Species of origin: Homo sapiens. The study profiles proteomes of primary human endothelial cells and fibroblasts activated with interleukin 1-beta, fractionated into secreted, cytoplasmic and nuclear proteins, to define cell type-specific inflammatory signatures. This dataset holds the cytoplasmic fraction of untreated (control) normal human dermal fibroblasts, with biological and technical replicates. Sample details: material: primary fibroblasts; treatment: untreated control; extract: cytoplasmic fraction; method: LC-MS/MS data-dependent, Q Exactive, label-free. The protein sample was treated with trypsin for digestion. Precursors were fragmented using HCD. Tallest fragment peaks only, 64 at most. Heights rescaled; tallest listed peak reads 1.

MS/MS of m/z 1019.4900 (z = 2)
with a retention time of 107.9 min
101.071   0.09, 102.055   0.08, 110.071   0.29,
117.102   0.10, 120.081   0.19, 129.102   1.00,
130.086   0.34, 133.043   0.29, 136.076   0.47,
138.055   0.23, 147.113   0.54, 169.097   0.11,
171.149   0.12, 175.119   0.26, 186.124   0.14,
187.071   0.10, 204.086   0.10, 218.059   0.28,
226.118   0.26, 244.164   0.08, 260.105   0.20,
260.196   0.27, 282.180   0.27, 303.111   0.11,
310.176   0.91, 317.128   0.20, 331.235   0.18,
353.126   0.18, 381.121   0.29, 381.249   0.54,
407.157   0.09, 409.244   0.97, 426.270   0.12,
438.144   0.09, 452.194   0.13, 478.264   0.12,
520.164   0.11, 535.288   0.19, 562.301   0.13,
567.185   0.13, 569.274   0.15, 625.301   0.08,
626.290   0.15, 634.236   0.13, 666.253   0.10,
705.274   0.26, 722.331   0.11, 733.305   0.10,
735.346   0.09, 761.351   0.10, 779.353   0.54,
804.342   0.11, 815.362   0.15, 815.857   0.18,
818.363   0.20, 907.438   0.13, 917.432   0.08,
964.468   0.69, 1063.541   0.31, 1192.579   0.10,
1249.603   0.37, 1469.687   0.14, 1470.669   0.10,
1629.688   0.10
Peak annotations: 147.113 = y1, 260.196 = y2, 331.235 = y3, 562.301 = y5, 722.331 = y6, 779.353 = y7, 964.468 = y9, 1063.541 = y10, 1192.579 = y11, 1249.603 = y12, 625.301 = y12++, 1469.687 = y14, 735.346 = y14++, 815.362 = y15++, 310.176 = b3, 409.244 = b4, 569.274 = b5, 626.290 = b6, 129.102 = y1-H2O, 130.086 = y1-NH3, 282.180 = a3, 381.249 = a4, 186.124 = int GK, 187.071 = int GE, 218.059 = int C[+57.0215]G, 260.105 = int VC[+57.0215], 303.111 = int C[+57.0215]AA, 317.128 = int VC[+57.0215]G, 381.121 = int C[+57.0215]GY, 407.157 = int GYGE, 438.144 = int C[+57.0215]GYG, 101.071 = Imm-Q, 102.055 = Imm-E, 133.043 = Imm-C(cam), 136.076 = Imm-Y, 815.857 = y15++ iso1
First choice: [-17.0265]-QVVVC[+57.0215]GYGEVGKGC[+57.0215]C[+57.0215]AALK (90%)
Mods: cyclisation to pyroglutamate on the N-terminus, carbamidomethylation on C5, carbamidomethylation on C14 and carbamidomethylation on C15
Theoretical neutral mass: 2036.9482 Da
Backbone bonds with an ion: 14 of 18
Measured neutral mass: 2036.965 Da
Residues the ladder does not order: Q1-V3, G11-K12, C15-A16